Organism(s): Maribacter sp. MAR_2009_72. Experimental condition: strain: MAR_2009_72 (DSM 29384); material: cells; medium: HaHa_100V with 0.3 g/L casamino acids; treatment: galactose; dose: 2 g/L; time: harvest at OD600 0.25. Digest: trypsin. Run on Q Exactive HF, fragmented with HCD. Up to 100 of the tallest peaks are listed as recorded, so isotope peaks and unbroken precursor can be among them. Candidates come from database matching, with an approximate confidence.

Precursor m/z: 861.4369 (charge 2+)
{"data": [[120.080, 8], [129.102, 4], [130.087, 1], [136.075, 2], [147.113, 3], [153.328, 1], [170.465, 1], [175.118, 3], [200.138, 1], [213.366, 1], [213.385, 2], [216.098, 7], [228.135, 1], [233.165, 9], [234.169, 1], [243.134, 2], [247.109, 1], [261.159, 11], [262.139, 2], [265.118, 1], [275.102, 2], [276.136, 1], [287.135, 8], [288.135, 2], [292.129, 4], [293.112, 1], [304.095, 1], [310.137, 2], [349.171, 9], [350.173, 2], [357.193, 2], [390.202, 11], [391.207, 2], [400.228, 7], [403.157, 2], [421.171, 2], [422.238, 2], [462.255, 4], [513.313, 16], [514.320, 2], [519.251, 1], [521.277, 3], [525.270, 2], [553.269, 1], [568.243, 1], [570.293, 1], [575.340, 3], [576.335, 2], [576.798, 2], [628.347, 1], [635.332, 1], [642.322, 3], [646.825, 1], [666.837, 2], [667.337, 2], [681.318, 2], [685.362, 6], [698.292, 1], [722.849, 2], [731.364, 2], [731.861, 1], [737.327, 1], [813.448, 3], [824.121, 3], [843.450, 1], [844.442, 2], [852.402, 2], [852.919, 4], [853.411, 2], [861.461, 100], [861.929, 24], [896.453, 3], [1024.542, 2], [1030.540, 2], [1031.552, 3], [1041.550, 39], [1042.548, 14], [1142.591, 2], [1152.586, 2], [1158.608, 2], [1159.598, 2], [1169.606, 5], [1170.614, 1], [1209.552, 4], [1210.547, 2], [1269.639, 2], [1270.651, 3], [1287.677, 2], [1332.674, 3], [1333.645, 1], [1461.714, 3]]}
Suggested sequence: FLEYQPMKGDIPQR (0.99)
Mods: none
Calculated monoisotopic mass: 1720.8607 Da
Precursor error: -0.8 ppm
Bonds covered: 10 of 13
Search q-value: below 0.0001
Protein: Large ribosomal subunit assembly factor BipA (typA, A0A223V1K5)
Location: 466-479
Residues whose order the peaks leave open: F1-L2, P6-M7, P12-Q13
Marked peaks:
| m/z | ion |
|---|---|
| 1041.550 | y9 |
| 513.313 | y4 |
| 1042.548 | y9 M+1 |
| 261.159 | b2 |
| 390.202 | b3 |
| 233.165 | a2 |
| 120.080 | Imm-F |
| 400.228 | y3 |
| 685.362 | y6 |
| 1169.606 | y10 |
| 292.129 | internal YQ |
| 852.919 | p-17^2+ |
| 1209.552 | b10 |
| 1332.674 | y11 |
| 642.322 | internal PMKGDI |
| 175.118 | y1 |
| 813.448 | y7 |
| 521.277 | y9^2+ |
| 1461.714 | y12 |
| 576.798 | y10-17^2+ |
| 136.075 | Imm-Y |
| 357.193 | internal PMK |
| 681.318 | b5 |
| 275.102 | internal EY-18 |
| 1152.586 | y10-17 |
| 243.134 | internal LE |
| 391.207 | b3 M+1 |
| 514.320 | y4 M+1 |
| 731.364 | y12^2+ |
| 667.337 | y11^2+ M+1 |
| 722.849 | y12-17^2+ |
| 525.270 | a4 |
| 1210.547 | b10 M+1 |
| 421.171 | internal EYQ |
| 666.837 | y11^2+ |
| 553.269 | b4 |
| 265.118 | internal EY-28 |
| 1170.614 | y10 M+1 |
| 731.861 | y12^2+ M+1 |
| 293.112 | internal EY |
| 519.251 | b8^2+ |
| 234.169 | a2 M+1 |
| 628.347 | y5 |
Likely interfering peptide: TNAFQQNNNILISDK, charge 2, m/z 860.44; its peaks: y1 147.113, b2 216.098, y2 262.139, b3 287.135, y3 349.171, y4 462.255, y5 575.340, y10 1158.608